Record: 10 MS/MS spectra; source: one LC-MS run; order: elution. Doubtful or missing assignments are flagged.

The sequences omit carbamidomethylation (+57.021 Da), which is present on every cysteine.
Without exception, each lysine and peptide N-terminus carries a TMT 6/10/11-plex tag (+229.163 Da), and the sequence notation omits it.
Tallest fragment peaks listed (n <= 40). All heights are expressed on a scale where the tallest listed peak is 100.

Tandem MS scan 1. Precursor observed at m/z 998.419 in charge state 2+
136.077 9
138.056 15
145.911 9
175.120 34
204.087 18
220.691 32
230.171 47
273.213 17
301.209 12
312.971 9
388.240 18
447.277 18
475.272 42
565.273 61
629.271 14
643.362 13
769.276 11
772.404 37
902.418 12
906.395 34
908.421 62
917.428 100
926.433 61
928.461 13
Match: ASSPAESS(+79.97)PEDSGYM(+15.99)R
Assignment confidence: 80%
Alternatives: ASSPAES(+79.97)SPEDSGYM(+15.99)R (confidence 20%)
Taxon: Mus musculus
Peak annotations (top candidate): 175.120 = y1; 629.271 = y5; 301.209 = b1; 388.240 = b2; 475.272 = b3; 643.362 = b5; 772.404 = b6; 565.273 = y5-CH4SO; 906.395 = y8-CH4SO; 928.461 = b8-H3PO4; 273.213 = a1; 447.277 = a3; 136.077 = Imm-Y; 230.171 = intact tag

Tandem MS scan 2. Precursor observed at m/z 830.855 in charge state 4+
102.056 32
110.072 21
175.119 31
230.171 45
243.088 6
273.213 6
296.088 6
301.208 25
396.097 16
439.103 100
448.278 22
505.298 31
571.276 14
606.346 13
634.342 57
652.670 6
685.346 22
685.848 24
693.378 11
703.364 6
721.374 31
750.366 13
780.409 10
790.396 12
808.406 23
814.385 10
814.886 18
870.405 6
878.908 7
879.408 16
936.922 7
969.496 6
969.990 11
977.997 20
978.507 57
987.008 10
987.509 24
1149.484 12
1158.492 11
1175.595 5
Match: AFGESSTES(+79.97)DEDEEEGCSHKHCVR
Assignment confidence: 60%
Alternatives: AFGESST(+79.97)ESDEDEEEGCSHKHCVR (confidence 20%); AFGESS(+79.97)TESDEDEEEGCSHKHCVR (confidence 5%)
Taxon: Mus musculus
Peak annotations (top candidate): 175.119 = y1; 571.276 = y4; 685.346 = y9++; 814.385 = y11++; 878.908 = y12++; 301.208 = b1; 448.278 = b2; 505.298 = b3; 634.342 = b4; 721.374 = b5; 808.406 = b6; 703.364 = b5-H2O; 790.396 = b6-H2O; 273.213 = a1; 606.346 = a4; 693.378 = a5; 780.409 = a6; 102.056 = Imm-E; 110.072 = Imm-H; 230.171 = intact tag; 685.848 = y9++ isotope; 814.886 = y11++ isotope

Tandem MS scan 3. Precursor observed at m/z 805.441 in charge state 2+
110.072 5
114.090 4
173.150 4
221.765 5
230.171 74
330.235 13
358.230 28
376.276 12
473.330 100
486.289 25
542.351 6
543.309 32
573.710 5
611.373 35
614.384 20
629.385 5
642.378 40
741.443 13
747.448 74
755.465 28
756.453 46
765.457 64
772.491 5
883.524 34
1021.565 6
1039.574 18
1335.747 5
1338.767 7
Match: QQGVLQSS(+79.97)PK
Assignment confidence: 95%
Matched intensity: 68%
Backbone bonds with an ion: 8 of 9
Taxon: Mus musculus
Residues the ladder does not order: S7-S8
Peak annotations: 376.276 = y1; 473.330 = y2; 358.230 = b1; 486.289 = b2; 543.309 = b3; 642.378 = b4; 755.465 = b5; 883.524 = b6; 542.351 = y3-H3PO4; 629.385 = y4-H3PO4; 1039.574 = b8-H3PO4; 330.235 = a1; 614.384 = a4; 756.453 = precursor-H3PO4++; 230.171 = intact tag

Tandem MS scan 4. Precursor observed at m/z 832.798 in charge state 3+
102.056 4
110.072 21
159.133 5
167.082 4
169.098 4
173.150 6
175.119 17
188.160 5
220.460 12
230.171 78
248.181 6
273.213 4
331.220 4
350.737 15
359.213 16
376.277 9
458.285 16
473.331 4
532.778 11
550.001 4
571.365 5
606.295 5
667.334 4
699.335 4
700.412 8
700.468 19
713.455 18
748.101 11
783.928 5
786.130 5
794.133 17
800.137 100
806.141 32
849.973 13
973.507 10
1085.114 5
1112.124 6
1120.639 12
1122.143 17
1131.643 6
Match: EVIEASDKEGLS(+79.97)PAKR
Assignment confidence: 90%
Matched intensity: 60%
Backbone bonds with an ion: 7 of 15
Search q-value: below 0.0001
Residues the ladder does not order: A5-D7, K8-S12, P13-K15
Peak annotations: 175.119 = y1; 700.468 = y4; 350.737 = y4++; 359.213 = b1; 458.285 = b2; 571.365 = b3; 700.412 = b4; 973.507 = b7; 713.455 = y9-H3PO4++; 849.973 = b12-H3PO4++; 331.220 = a1; 800.137 = precursor-H3PO4+++; 169.098 = internal PA; 102.056 = Imm-E; 230.171 = intact tag

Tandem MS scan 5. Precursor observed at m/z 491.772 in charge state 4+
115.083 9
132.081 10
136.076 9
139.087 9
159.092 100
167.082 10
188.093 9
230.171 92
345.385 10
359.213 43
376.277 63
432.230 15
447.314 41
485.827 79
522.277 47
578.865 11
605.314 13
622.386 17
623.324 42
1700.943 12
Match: EYTSWKS(+79.97)PAK
Assignment confidence: 99%
Matched intensity: 87%
Backbone bonds with an ion: 5 of 9
Taxon: Mus musculus
Residues the ladder does not order: S4-P8
Peak annotations: 376.277 = y1; 447.314 = y2; 359.213 = b1; 522.277 = b2; 623.324 = b3; 485.827 = y5-H3PO4++; 578.865 = y6-H3PO4++; 622.386 = y7-H3PO4++; 605.314 = b3-H2O; 136.076 = Imm-Y; 159.092 = Imm-W; 230.171 = intact tag

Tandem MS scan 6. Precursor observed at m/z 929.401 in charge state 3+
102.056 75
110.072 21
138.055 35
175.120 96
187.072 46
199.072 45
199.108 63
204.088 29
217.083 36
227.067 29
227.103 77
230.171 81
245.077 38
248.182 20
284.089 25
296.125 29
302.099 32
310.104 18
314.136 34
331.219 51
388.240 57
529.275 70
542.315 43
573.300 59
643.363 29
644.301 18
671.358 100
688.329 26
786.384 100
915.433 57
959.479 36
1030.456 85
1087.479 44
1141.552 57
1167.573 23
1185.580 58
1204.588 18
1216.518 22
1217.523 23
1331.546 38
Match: TGPGEDEDGEDTAPESALDTS(+79.97)LDR
Assignment confidence: 65%
Alternatives: TGPGEDEDGEDTAPESALDT(+79.97)SLDR (confidence 35%)
Taxon: Mus musculus
Peak annotations (top candidate): 175.120 = y1; 331.219 = b1; 388.240 = b2; 542.315 = b4; 671.358 = b5; 786.384 = b6; 915.433 = b7; 1030.456 = b8; 1087.479 = b9; 1216.518 = b10; 1331.546 = b11; 573.300 = y5-H3PO4; 688.329 = y6-H3PO4; 959.479 = y9-H3PO4; 1185.580 = y11-H3PO4; 643.363 = a5; 187.072 = internal GE; 199.072 = internal DT-H2O; 199.108 = internal PE-CO; 217.083 = internal DT; 227.067 = internal ED-H2O; 227.103 = internal PE; 245.077 = internal ED; 284.089 = internal GED-H2O; 296.125 = internal PES-H2O; 302.099 = internal GED; 314.136 = internal PES; 102.056 = Imm-E; 230.171 = intact tag; 1217.523 = b10 isotope

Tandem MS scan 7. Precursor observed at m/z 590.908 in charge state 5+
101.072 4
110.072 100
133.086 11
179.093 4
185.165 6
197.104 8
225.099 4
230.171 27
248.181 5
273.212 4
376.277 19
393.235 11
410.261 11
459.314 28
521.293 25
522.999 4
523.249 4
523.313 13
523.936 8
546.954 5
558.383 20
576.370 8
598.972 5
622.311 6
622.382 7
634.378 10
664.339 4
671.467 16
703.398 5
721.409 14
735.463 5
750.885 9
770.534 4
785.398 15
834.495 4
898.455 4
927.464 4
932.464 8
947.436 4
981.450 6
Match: YQLSIHEREDS(+79.97)PQSHVLVM(+15.99)K
Assignment confidence: 95%
Matched intensity: 77%
Backbone bonds with an ion: 10 of 19
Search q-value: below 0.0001
Taxon: Mus musculus
Residues the ladder does not order: H6-D10, S11-V16
Peak annotations: 376.277 = y1; 523.313 = y2; 622.382 = y3; 735.463 = y4; 393.235 = b1; 521.293 = b2; 634.378 = b3; 721.409 = b4; 834.495 = b5; 750.885 = b10++; 459.314 = y2-CH4SO; 558.383 = y3-CH4SO; 671.467 = y4-CH4SO; 770.534 = y5-CH4SO; 703.398 = b4-H2O; 785.398 = b11-H3PO4++; 981.450 = b14-H2O++; 197.104 = internal SH-CO; 225.099 = internal SH; 101.072 = Imm-Q; 110.072 = Imm-H; 230.171 = intact tag

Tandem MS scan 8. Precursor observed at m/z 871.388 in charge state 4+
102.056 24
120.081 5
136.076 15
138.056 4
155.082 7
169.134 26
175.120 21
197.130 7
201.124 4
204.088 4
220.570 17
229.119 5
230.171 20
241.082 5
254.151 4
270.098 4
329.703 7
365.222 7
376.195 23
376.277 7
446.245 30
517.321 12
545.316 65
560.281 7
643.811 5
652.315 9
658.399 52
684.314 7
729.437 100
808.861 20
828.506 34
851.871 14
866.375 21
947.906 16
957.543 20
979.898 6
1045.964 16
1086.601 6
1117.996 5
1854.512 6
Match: SEVIAVEESGPVYDS(+79.97)EDELEESRGTM(+15.99)GSR
Assignment confidence: 45%
Alternatives: SEVIAVEES(+79.97)GPVYDSEDELEESRGTM(+15.99)GSR (confidence 25%); SEVIAVEESGPVY(+79.97)DSEDELEESRGTM(+15.99)GSR (confidence 15%)
Taxon: Mus musculus
Peak annotations (top candidate): 175.120 = y1; 684.314 = y12++; 446.245 = b2; 545.316 = b3; 658.399 = b4; 729.437 = b5; 828.506 = b6; 957.543 = b7; 1086.601 = b8; 560.281 = y6-CH4SO; 652.315 = y12-CH4SO++; 517.321 = a3; 155.082 = internal GP; 169.134 = internal PV-CO; 197.130 = internal PV; 201.124 = internal EV-CO; 229.119 = internal EV; 254.151 = internal GPV; 102.056 = Imm-E; 136.076 = Imm-Y; 230.171 = intact tag

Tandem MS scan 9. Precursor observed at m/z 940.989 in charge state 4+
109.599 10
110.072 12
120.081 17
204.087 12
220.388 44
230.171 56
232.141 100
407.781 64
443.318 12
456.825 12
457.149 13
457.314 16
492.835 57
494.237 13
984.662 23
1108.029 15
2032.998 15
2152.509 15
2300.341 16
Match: KVQVAPLQGS(+79.97)PPLSHDDRGFEVIEEFDGR
Assignment confidence: 60%
Peak annotations: 232.141 = y2; 494.237 = y4; 1108.029 = y19++; 407.781 = b3++; 457.314 = b4++; 984.662 = b5; 492.835 = b5++; 110.072 = Imm-H; 120.081 = Imm-F; 230.171 = intact tag

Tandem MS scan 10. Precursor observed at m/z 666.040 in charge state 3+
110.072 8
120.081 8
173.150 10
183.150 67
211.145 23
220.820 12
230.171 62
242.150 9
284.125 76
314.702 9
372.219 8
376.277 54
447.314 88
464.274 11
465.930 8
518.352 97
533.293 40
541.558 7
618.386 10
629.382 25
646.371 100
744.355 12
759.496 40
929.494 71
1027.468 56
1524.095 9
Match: SFS(+79.97)LPADPILQAAK
Assignment confidence: 95%
Matched intensity: 80%
Backbone bonds with an ion: 7 of 13
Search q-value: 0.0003
Taxon: Mus musculus
Residues the ladder does not order: S1-F2, S3-L4, P5-D7, P8-I9, L10-Q11
Peak annotations: 376.277 = y1; 447.314 = y2; 518.352 = y3; 759.496 = y5; 464.274 = b2; 744.355 = b4; 1027.468 = b7; 629.382 = y4-NH3; 533.293 = b3-H3PO4; 929.494 = b7-H3PO4; 183.150 = internal LP-CO; 211.145 = internal LP; 242.150 = internal LQ; 284.125 = internal PAD; 120.081 = Imm-F; 230.171 = intact tag

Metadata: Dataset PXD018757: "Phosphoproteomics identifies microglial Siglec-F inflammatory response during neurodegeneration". Derived from Mus musculus. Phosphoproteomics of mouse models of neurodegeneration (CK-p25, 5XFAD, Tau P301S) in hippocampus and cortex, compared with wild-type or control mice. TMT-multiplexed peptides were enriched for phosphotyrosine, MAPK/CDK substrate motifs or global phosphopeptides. The sample: method: TMT labelled, phosphopeptide enrichment, LC-MS/MS. Cleavage enzyme: trypsin. Fragmented by HCD.